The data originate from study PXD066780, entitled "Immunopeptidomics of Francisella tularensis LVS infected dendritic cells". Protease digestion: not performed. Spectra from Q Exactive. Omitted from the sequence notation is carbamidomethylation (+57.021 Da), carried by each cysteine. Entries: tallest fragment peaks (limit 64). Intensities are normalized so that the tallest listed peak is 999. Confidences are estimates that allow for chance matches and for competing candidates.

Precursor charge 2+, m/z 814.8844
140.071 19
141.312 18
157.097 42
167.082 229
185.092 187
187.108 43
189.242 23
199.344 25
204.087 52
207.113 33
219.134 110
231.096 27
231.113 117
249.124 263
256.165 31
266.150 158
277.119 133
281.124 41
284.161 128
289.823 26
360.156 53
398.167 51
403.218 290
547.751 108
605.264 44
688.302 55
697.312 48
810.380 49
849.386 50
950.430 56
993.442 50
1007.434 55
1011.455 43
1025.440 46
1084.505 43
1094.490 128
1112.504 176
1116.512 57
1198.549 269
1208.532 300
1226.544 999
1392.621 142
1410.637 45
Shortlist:
#1 EFTFERSNTNPSVT 90%
Calculated mass: 1627.7478 Da | Mass error: +3.9 ppm | Intensity explained: 84% | Cleavages seen: 6 of 13 | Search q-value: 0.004 | Observed mass: 1627.754 Da | Residues whose order the peaks leave open: E1-F2, T3-R6, S7-N8, P11-S12, V13-T14
Explained peaks: 157.10 internal PS-CO, 167.08 internal PS-H2O, 185.09 internal PS, 187.11 internal SV, 219.13 y2, 249.12 a2, 266.15 internal PSV-H2O, 277.12 b2, 284.16 internal PSV, 360.16 b3-H2O, 403.22 y4, 547.75 b9-H2O++, 605.26 b10-NH3++, 697.31 b12-NH3++, 810.38 b6, 993.44 b8-H2O, 1011.46 b8, 1084.51 a9, 1094.49 b9-H2O, 1112.50 b9, 1198.55 a10, 1208.53 b10-H2O, 1226.54 b10, 1392.62 b12-H2O, 1410.64 b12